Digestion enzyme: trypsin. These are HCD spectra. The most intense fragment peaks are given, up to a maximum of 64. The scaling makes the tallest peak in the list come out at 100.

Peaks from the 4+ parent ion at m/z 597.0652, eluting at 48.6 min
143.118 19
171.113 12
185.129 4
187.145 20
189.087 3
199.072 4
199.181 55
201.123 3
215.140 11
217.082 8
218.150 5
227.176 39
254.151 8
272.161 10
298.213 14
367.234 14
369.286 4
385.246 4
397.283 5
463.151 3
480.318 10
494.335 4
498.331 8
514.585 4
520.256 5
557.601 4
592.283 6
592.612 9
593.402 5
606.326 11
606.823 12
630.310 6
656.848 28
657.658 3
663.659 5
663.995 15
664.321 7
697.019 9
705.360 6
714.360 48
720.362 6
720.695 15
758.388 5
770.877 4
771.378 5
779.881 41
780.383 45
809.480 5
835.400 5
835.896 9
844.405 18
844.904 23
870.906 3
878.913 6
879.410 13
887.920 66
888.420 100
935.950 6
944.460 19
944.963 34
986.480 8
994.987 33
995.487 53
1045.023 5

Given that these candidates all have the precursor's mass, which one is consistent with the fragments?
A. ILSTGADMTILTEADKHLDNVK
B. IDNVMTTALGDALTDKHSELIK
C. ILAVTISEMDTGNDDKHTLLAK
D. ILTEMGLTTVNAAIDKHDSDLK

C, i.e. ILAVTISEMDTGNDDKHTLLAK. Matches among the b and y ions: 3 for A, 1 for B, 17 for C and 3 for D.

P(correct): 99%
Assignments: 143.118: AV-CO internal; 171.113: AV internal; 185.129: LA internal; 187.145: TI-CO internal; 189.087: SE-CO internal; 199.072: SE-H2O internal; 199.181: a2; 201.123: y2-NH3; 215.140: TI internal; 217.082: SE internal; 218.150: y2; 227.176: b2; 254.151: AVT-H2O internal; 272.161: AVT internal; 298.213: b3; 369.286: a4; 385.246: LAVT internal; 397.283: b4; 463.151: SEMD internal; 480.318: b5-H2O; 498.331: b5; 520.256: y14+++; 592.283: y16+++; 592.612: y16+++ isotope; 593.402: b6-H2O; 606.326: y11++; 606.823: y11++ isotope; 656.848: y12++; 663.659: y18+++; 705.360: y13-H2O++; 714.360: y13++; 720.362: y20+++; 720.695: y20+++ isotope; 770.877: y14-H2O++; 771.378: y14-H2O++ isotope; 779.881: y14++; 780.383: y14++ isotope; 809.480: b8-H2O; 835.400: y15-H2O++; 835.896: y15-NH3++; 844.405: y15++; 844.904: y15++ isotope; 878.913: y16-H2O++; 879.410: y16-NH3++; 887.920: y16++; 888.420: y16++ isotope; 935.950: y17-NH3++; 944.460: y17++; 944.963: y17++ isotope; 986.480: y18-NH3++; 994.987: y18++; 995.487: y18++ isotope